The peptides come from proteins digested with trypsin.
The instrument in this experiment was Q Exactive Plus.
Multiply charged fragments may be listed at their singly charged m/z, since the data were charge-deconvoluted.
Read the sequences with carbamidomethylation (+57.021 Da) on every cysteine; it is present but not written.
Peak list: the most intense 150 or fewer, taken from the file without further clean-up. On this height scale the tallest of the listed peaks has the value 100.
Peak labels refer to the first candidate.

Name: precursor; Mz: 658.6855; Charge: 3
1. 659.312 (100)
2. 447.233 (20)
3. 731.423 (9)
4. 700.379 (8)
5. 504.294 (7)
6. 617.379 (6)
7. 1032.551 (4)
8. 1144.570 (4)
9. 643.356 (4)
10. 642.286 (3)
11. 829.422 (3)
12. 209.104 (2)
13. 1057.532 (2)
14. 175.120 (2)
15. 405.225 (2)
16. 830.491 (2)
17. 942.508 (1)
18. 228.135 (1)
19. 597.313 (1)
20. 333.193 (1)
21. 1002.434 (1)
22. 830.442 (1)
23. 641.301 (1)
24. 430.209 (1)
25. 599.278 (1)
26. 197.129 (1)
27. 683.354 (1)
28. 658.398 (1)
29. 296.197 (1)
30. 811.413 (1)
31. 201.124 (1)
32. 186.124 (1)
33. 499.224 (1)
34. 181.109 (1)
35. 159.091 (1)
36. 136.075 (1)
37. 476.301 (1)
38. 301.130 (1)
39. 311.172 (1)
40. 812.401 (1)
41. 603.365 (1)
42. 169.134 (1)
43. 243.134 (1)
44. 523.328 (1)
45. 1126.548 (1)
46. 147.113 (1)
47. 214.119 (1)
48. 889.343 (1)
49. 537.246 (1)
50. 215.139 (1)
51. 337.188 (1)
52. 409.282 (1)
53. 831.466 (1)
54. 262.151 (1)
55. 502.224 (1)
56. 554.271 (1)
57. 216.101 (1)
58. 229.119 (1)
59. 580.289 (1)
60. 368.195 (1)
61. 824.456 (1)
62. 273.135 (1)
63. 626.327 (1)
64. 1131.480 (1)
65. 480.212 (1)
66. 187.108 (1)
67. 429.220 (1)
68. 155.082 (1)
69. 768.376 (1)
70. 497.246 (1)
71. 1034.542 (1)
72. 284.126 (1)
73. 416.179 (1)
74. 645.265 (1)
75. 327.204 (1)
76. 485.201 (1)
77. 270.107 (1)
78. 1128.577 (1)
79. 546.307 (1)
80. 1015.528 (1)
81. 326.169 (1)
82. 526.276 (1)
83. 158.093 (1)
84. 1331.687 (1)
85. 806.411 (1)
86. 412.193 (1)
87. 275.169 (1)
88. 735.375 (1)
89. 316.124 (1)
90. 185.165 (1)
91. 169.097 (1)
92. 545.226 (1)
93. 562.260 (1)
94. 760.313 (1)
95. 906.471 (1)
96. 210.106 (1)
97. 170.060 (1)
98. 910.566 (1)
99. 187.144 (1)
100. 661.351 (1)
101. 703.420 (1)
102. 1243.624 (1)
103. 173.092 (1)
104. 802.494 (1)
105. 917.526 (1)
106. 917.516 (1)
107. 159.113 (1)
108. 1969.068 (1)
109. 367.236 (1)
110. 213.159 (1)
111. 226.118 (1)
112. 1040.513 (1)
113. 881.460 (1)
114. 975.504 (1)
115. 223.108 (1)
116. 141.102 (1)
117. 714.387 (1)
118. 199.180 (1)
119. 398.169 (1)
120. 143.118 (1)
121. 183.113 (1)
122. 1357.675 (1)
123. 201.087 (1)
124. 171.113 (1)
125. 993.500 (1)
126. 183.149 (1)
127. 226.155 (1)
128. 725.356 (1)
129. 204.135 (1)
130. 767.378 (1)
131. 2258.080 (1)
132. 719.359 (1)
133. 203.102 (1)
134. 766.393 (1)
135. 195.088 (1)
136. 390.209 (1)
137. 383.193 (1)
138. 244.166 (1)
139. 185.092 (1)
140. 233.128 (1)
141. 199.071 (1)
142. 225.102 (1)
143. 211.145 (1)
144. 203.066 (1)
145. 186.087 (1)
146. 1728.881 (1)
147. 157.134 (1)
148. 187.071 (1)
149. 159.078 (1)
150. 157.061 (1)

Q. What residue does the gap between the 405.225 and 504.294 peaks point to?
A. Difference 99.069, in line with valine (V) (residue mass 99.068).

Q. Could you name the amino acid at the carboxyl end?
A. The residue is lysine (K).

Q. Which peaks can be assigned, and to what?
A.
141.102: internal AP-28
147.113: y1
155.082: internal GP
159.078: internal EG-28
159.091: W immonium
159.113: internal VS-28
169.097: internal AP
169.134: internal PV-28
181.109: a2
185.165: internal VI-28
186.124: internal NV-28
187.071: internal EG
187.108: internal VS
197.129: internal PV
201.124: internal DL-28
203.066: internal SD
209.104: b2
210.106: b2 M+1
213.159: internal VI
214.119: internal NV
215.139: internal LE-28
228.135: internal IN
229.119: internal DL
243.134: internal LE
273.135: internal NW-28
284.126: internal EGP
296.197: internal PVV
301.130: internal NW
311.172: internal PVN
327.204: internal VIN
333.193: y2
367.236: internal APVV
368.195: internal GPVN
383.193: internal EGPV
405.225: b4
409.282: internal PVVI
416.179: internal NVSD
430.209: y3-17
447.233: y3
476.301: a5
504.294: b5
523.328: internal PVVIN
546.307: y4
617.379: b6
626.327: y5-17
643.356: y5
683.354: y6-17
700.379: y6
731.423: b7
802.494: a8
811.413: y7-18
812.401: y7-17
829.422: y7
830.491: b8
917.526: b9
942.508: y8
1015.528: b10-17
1032.551: b10
1040.513: y9-17
1057.532: y9
1126.548: y10-18
1144.570: y10
1243.624: y11
1331.687: b13
1357.675: y12

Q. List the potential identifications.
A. HAPVVINVSDLEGPVNWK 0.99

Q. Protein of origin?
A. Probable septum site-determining protein MinC (minC, A0A7H8UKU4), residues 45 to 62.

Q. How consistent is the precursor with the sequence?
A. Calc. m/z 658.6863, error -1.2 ppm.

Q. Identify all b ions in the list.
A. b2, b4, b5, b6, b7, b8, b9, b10 and b13.

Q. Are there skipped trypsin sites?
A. It has none.